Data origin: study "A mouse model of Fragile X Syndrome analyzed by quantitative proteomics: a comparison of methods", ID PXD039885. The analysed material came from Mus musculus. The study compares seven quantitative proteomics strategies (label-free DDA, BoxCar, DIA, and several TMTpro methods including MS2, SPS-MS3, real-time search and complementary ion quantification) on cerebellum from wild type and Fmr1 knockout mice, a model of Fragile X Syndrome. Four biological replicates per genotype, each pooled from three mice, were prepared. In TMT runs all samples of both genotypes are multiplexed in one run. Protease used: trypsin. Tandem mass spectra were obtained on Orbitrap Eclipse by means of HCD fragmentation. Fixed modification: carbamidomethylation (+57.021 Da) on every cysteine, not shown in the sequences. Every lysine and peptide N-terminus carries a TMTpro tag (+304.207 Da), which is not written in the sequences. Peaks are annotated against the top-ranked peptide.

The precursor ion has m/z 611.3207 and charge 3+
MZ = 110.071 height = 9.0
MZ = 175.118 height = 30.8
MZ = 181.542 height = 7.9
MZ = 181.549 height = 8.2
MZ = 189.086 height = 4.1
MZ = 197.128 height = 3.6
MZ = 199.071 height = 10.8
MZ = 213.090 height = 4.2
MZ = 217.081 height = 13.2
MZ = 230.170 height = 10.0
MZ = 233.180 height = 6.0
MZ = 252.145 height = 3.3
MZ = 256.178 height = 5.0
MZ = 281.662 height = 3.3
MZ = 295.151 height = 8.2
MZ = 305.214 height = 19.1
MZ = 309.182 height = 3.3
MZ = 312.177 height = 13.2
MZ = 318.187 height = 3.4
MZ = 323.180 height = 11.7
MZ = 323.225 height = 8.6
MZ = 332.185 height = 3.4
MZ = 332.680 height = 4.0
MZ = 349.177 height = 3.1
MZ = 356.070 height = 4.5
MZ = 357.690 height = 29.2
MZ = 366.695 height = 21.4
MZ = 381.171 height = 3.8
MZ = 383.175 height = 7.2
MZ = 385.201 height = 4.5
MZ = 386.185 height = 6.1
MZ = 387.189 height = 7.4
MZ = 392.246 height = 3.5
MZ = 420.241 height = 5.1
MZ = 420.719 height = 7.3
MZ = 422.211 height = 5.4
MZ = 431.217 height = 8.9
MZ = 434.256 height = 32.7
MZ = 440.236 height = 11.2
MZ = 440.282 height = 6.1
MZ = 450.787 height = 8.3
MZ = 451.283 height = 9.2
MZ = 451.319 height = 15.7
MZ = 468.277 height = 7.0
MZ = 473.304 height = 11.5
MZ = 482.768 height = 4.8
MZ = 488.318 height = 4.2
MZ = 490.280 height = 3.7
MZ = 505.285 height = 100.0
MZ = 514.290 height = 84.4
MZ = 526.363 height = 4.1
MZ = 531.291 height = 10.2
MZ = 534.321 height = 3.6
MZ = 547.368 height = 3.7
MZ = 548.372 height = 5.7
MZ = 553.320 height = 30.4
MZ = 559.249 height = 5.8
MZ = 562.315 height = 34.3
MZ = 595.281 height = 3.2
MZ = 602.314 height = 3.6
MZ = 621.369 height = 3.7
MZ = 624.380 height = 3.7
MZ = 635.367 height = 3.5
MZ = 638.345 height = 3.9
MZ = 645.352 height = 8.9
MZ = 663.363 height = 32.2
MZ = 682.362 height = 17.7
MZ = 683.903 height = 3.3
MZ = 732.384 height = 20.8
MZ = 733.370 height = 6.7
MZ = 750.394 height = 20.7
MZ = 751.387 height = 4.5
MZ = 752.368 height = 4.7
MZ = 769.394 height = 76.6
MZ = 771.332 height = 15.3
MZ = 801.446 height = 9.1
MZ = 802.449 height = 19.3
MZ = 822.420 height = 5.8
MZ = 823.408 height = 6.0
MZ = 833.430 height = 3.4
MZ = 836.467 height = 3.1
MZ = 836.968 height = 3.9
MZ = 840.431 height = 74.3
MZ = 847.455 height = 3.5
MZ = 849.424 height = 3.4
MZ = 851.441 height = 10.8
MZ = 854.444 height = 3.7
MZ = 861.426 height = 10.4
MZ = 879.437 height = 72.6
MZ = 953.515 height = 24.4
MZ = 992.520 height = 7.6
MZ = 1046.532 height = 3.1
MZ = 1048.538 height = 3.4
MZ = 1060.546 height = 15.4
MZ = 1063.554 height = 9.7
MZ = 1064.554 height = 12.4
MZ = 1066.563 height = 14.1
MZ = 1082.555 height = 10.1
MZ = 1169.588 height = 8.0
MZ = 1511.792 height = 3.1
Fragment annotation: 175.118 y1 +R; 312.177 y2 +H; 440.236 y3 +Q; 553.320 y4 +L; 682.362 y5 +E; 769.394 y6 +S; 385.201 y6^2; 840.431 y7 +A; 420.719 y7^2; 953.515 y8 +L; 1082.555 y9 +E; 1169.588 y10 +S; 434.256 b1 +E; 562.315 b2 +Q; 663.363 b3 +T; 750.394 b4 +S; 879.437 b5 +E; 992.520 b6 +L; 1063.554 b7 +A; 295.151 y2-NH3; 332.680 y5-H2O^2; 751.387 y6-H2O; 752.368 y6-NH3; 822.420 y7-H2O; 823.408 y7-NH3; 1064.554 y9-H2O; 645.352 b3-H2O; 732.384 b4-H2O; 733.370 b4-NH3; 861.426 b5-H2O; 1046.532 b7-NH3; 534.321 a2; 635.367 a3; 851.441 a5; 189.086 internal TS; 199.071 internal SE-H2O; 217.081 internal SE; 110.071 immonium H; 305.214 cleaved tag
Hits:
1) EQTSELASELQHR | 0.99
PTMs: only the fixed ones
Monoisotopic mass: 1830.9396 Da
Error: +0.3 ppm
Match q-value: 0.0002
Protein: GRIP1-associated protein 1 (Gripap1, Q8VD04)
Protein positions: 326-338
Residues the ladder does not order: none